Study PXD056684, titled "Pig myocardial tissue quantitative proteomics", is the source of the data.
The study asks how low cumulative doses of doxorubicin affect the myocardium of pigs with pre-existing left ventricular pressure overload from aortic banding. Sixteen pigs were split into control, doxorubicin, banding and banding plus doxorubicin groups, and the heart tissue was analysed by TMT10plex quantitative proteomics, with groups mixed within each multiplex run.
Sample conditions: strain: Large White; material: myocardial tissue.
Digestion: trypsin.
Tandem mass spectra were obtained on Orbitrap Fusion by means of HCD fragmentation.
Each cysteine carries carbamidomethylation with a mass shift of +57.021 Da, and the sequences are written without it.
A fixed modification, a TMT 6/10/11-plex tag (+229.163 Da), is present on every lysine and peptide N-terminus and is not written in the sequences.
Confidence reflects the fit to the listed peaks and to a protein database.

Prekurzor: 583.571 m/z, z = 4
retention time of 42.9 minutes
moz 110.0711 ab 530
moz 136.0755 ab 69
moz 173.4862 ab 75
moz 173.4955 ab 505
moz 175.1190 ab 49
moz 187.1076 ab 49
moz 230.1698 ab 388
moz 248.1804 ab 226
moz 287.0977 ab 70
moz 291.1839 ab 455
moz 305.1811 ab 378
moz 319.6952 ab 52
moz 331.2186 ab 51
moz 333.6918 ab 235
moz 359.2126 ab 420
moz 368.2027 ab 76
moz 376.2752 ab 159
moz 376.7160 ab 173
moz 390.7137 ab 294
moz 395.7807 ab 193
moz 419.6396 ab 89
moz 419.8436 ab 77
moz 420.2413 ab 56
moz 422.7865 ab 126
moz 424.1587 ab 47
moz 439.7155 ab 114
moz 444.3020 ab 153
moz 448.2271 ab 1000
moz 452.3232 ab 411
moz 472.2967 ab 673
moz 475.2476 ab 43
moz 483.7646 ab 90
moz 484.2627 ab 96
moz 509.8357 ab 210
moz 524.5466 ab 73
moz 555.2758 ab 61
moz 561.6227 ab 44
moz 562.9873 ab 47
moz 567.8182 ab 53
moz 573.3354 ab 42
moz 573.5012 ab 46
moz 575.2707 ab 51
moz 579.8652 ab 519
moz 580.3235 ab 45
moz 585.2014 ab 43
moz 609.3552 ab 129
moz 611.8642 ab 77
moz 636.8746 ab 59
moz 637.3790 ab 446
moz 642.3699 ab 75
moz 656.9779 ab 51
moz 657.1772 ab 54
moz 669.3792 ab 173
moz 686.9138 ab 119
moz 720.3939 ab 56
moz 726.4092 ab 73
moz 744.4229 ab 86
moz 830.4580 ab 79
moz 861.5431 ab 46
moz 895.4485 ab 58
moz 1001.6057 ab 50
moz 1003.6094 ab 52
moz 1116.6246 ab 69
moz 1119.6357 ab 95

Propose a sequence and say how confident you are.
EIHGNDVDGM[+15.9949]DLGKK
ID confidence: 99%

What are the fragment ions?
{"448.23": "b6^2", "472.30": "b2", "110.07": "imm. H", "579.87": "y7-64^2", "637.38": "y8-64^2", "359.21": "b1", "452.32": "y4^2", "230.17": "whole tag", "305.18": "b3^2", "390.71": "b5^2", "333.69": "b4^2", "509.84": "y5^2", "395.78": "y3^2", "669.38": "y8^2", "376.28": "y1", "444.30": "a2", "609.36": "b3", "439.72": "b6-17^2", "611.86": "y7^2", "287.10": "int. GND", "555.28": "b8^2", "895.45": "b6", "331.22": "a1", "575.27": "b9-17^2", "424.16": "int. HGND"}

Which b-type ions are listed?
b1, b2, b3, b4, b5, b6 and b8.

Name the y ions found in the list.
y1, y3, y4, y5, y7 and y8.

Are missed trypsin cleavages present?
n = 1; after K14.

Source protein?
Myozenin 2 (A0A4X1V397), residues 21 to 35 (not unique: other genes encoding it, 1).